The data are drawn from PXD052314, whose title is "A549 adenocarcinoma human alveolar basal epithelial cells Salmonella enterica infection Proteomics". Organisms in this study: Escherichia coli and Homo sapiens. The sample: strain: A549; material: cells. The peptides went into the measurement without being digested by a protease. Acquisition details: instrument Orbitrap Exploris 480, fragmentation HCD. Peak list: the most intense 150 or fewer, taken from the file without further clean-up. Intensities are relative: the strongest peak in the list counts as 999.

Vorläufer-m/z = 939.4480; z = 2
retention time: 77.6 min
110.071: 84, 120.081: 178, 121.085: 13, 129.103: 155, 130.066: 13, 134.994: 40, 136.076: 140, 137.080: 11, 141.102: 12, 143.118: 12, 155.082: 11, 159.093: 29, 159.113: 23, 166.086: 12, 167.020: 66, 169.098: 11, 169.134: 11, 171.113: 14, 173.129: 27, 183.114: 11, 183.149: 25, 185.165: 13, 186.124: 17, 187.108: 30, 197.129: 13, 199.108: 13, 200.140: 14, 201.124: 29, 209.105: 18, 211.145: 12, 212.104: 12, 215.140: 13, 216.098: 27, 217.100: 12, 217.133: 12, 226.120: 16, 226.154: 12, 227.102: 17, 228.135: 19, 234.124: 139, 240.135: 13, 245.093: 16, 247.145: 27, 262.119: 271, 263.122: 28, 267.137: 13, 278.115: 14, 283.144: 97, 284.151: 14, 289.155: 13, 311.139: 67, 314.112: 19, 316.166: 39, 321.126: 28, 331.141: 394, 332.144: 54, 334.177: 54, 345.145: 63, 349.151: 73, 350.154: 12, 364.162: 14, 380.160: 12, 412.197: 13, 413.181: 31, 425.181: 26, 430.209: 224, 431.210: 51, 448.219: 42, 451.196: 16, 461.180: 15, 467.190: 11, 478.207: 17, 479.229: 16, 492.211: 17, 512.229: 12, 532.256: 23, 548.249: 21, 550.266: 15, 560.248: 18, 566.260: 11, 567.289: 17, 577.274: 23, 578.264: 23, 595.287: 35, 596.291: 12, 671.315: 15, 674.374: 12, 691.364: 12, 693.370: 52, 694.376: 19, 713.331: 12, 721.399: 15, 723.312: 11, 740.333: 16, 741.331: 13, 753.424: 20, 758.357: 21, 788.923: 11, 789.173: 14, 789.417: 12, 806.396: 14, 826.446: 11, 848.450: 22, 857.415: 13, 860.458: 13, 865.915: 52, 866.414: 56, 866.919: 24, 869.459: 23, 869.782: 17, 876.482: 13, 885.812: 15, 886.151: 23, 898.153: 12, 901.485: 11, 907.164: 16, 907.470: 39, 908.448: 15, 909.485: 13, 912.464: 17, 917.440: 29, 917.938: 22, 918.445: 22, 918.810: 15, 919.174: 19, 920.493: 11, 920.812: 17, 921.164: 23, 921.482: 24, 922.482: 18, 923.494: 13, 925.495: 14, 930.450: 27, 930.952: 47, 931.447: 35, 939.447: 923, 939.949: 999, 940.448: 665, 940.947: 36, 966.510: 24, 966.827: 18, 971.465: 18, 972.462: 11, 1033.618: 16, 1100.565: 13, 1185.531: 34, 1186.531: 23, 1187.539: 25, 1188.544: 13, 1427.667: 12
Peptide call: (ac)-MFLTRSEYDRGVNTF (90%)
Formula: C83H124N22O26S
Precursor error: +1.9 ppm
Intensity explained: 47%
Cleavages seen: 7 of 14
Source protein: Proteasome subunit alpha type-5 (PSMA5, P28066)
Taxon: Homo sapiens
Stretches of unproven order: M1-F2, L3-R5, S6-E7, Y8-D9, G11-N13
Peaks accounted for:
imm(F): 120.081
imm(F) iso1: 121.085
imm(Y): 136.076
imm(Y) iso1: 137.080
y1: 166.086
y2: 267.137
b2: 321.126
b10++: 671.315
b5: 691.364
y6: 693.370
y6 iso1: 694.376
b13++: 806.396
parent-H2O++: 930.450
parent-NH3++: 930.952
parent-NH3++ iso1: 931.447
parent++: 939.447
parent++ iso1: 939.949
parent++ iso2: 940.448
parent++ iso3: 940.947
y8: 971.465
y8 iso1: 972.462
b9: 1185.531
b9 iso1: 1186.531
y10: 1187.539
y10 iso1: 1188.544
y12-NH3: 1427.667